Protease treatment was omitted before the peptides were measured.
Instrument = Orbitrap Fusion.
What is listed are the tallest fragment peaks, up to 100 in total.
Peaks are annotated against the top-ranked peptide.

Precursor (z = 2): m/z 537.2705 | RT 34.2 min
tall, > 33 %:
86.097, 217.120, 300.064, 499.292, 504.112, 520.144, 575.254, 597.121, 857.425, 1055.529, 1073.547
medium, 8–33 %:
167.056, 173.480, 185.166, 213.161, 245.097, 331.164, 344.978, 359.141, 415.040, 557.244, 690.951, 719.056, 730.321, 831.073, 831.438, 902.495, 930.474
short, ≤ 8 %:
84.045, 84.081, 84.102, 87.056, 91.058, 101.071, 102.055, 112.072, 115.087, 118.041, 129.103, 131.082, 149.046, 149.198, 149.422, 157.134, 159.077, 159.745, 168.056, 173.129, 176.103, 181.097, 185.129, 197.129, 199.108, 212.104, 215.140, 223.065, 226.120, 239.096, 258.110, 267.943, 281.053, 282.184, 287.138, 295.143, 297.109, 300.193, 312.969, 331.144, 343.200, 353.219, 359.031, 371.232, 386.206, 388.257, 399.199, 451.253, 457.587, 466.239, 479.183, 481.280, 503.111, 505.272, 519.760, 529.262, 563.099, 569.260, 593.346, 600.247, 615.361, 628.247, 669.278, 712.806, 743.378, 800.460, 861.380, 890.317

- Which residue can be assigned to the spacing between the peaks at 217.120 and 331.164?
  Observed difference: 114.044. Matching residue: asparagine (N). Residue mass: 114.043.

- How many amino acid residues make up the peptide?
  The peptide is 10 residues long.

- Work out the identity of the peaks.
  y5 575.254, b5 499.292, immonium L/I 86.097, y2 217.120, b8 857.425, a2 185.166, internal PM(ox)N 359.141, b2 213.161, y3 331.164, y5-H2O 557.244, internal SAQ 287.138, y8 861.380, b7 743.378, immonium Q 101.071, b3 300.193, b5-H2O 481.280, parent-CH4SO²⁺ 505.272, immonium Q-NH3 84.045, b4-H2O 353.219, b3-H2O 282.184, internal VSAQ 386.206, immonium N 87.056, y1-H2O 102.055, b4 371.232, y2-H2O 199.108

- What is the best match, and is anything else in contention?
  IVSAQPM(ox)NPT
P(correct): 0.99
Alternative assignments: none

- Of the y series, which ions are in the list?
  y2, y3, y5 and y8.

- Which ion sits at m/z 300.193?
  m/z 300.193 is labelled b3, which refers to the first 3 residues (IVS), charge 1+.

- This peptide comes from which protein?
  Caprin-1 (CAPRIN1, Q14444), residues 389 to 398.

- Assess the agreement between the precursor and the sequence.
  Calc. m/z 537.2684, error +3.9 ppm.